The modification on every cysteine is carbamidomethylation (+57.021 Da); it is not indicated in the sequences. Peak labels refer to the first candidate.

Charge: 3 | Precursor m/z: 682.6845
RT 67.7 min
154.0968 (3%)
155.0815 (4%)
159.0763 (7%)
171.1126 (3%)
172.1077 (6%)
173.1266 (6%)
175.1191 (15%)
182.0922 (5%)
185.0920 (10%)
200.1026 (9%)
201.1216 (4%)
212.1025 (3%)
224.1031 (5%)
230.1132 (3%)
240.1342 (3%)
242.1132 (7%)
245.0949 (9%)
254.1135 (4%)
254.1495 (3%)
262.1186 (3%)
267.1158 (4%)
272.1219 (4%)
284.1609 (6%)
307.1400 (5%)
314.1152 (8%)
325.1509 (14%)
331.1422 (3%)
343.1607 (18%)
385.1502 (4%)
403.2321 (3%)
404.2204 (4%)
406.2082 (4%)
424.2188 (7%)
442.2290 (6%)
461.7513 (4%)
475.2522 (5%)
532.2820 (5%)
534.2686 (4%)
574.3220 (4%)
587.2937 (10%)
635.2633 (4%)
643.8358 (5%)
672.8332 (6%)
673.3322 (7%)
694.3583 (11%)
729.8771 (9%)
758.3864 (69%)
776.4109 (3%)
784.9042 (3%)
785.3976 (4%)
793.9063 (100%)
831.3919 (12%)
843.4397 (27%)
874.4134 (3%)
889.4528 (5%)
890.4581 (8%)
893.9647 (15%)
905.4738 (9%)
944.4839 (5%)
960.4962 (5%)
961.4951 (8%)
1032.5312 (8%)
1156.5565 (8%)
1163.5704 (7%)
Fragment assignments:
y1 +R 175.1191
y4 +TGA 404.2204
y5 +Q 532.2820
y7 +PE 758.3864
y11²⁺ 587.2937
y12²⁺ +L 643.8358
y13²⁺ +T 694.3583
y14²⁺ +A 729.8771
y16²⁺ +AG 793.9063
y17²⁺ +V 843.4397
y18²⁺ +T 893.9647
y19²⁺ +T 944.4839
b2 +AS 159.0763
y11-NH3 1156.5565
y16-H2O²⁺ 784.9042
y16-NH3²⁺ 785.3976
b3-H2O 242.1132
b4-H2O 343.1607
b5-H2O 442.2290
internal VA 171.1126
internal TV-CO 173.1266
internal TV 201.1216
internal QT-H2O 212.1025
internal QT 230.1132
Top candidate: ASTTVAGATLGAMRPEQTGAR
P(correct): 99%
Chemical formula: C83H144N28O30S
Matched intensity: 60%
Cleavages seen: 12 of 20
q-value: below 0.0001
Protein's organism: Ruegeria pomeroyi
Order not shown by the fragments: A1-S2, A6-G7, G11-R14, P15-E16, T18-A20
Another precursor seems to contribute: QAMAANQLMVER/2 at m/z 681.34, with b2 200.1026, b3 331.1422, y3 403.2321, y4 534.2686, y7 889.4528, y8 960.4962

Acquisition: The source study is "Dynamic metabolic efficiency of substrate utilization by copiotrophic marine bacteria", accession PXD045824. Organisms in this study: Alteromonas macleodii and Ruegeria pomeroyi DSS-3. The sample was digested using trypsin. The experiment used Orbitrap Fusion as its mass spectrometer.